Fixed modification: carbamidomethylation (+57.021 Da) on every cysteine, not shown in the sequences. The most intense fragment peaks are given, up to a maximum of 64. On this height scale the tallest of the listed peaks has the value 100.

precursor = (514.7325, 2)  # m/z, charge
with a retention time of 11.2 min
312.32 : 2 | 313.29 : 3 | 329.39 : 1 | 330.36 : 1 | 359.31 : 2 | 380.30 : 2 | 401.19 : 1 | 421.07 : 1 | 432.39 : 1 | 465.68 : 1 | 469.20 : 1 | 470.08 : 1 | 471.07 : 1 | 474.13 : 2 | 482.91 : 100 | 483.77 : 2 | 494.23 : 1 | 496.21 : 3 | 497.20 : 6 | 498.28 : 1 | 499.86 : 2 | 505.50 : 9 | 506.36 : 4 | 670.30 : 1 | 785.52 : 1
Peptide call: SRDYM[Oxidation]NAR
Match confidence: good
Not ruled out: none
PTMs: oxidation on M5
Formula: C40H65N15O15S
Explained intensity: 0%
Bond coverage: 0 of 7
From protein: Cleavage stimulation factor subunit 3 (CSTF3, Q12996)
Protein positions: 210-217
Taxon: Homo sapiens
Neutral mass: 1027.450 Da
Ions assigned: no assignments

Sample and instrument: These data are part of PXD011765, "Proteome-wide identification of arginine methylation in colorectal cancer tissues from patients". Sample source (organism): Homo sapiens. Recorded for this sample: material: colon tumour tissue, pooled from 10 patients; clinical group: colorectal cancer stage II and III. The protease used was trypsin. The instrument in this experiment was LTQ Orbitrap Velos; ions were fragmented by CID. Fragment tolerance: 0.5 m/z.